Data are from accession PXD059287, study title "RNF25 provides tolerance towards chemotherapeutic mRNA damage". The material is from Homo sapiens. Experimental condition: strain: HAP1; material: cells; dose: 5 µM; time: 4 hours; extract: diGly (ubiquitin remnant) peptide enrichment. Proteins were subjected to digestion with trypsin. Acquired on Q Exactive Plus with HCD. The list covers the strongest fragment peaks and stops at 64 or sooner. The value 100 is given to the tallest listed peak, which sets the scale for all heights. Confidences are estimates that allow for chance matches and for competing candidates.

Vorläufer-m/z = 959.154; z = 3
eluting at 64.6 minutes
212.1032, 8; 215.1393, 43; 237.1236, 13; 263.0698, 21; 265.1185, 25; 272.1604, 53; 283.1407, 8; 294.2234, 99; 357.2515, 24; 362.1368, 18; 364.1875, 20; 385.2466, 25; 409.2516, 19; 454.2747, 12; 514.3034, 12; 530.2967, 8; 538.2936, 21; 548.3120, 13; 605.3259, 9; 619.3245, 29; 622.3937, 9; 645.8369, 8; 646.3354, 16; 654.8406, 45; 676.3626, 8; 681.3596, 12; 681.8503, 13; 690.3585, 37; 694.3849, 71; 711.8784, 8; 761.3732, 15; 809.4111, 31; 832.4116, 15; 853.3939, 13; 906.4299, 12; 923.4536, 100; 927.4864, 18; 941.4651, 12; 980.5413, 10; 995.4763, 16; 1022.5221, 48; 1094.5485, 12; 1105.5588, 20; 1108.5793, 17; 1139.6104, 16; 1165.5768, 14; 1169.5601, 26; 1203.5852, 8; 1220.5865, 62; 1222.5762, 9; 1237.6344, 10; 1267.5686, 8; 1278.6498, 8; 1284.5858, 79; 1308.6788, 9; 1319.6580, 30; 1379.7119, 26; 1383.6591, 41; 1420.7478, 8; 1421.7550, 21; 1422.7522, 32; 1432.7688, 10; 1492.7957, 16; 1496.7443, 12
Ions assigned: 215.14 is b2; 263.07 is internal DM(ox); 272.16 is b3; 294.22 is y2; 357.25 is a4; 362.14 is internal VDM(ox); 385.25 is b4; 409.25 is y3; 530.30 is b5-H2O; 538.29 is y4; 548.31 is b5; 605.33 is b6; 619.32 is b11++; 645.84 is b12-H2O++; 646.34 is b12-NH3++; 654.84 is b12++; 681.36 is b13-H2O++; 681.85 is b13-NH3++; 690.36 is b13++; 694.38 is y6; 809.41 is y7; 906.43 is y8-NH3; 923.45 is y8; 980.54 is b9; 1022.52 is y9; 1105.56 is y10-CH4SO; 1169.56 is y10; 1220.59 is y11-CH4SO; 1237.63 is b11; 1267.57 is y11-NH3; 1284.59 is y11; 1308.68 is b12; 1319.66 is y12-CH4SO; 1379.71 is b13; 1383.66 is y12; 1492.80 is b14; 1496.74 is y13
Suggested sequence: TLGLYGK(+4)DQQEAALVDM(ox)VNDGVEDLR(+6)
Reliability: 0.99
Alternative assignments: -
Formula: C115[13C]6H193[2H]4N33O45S
Monoisotopic mass: 2874.4314 Da
Backbone bonds with an ion: 19 of 25
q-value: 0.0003
Species: Homo sapiens
Precursor neutral mass: 2874.440 Da
Order not shown by the fragments: T1-L2, K7-Q9, Q10-E11, G21-V22, L25-R26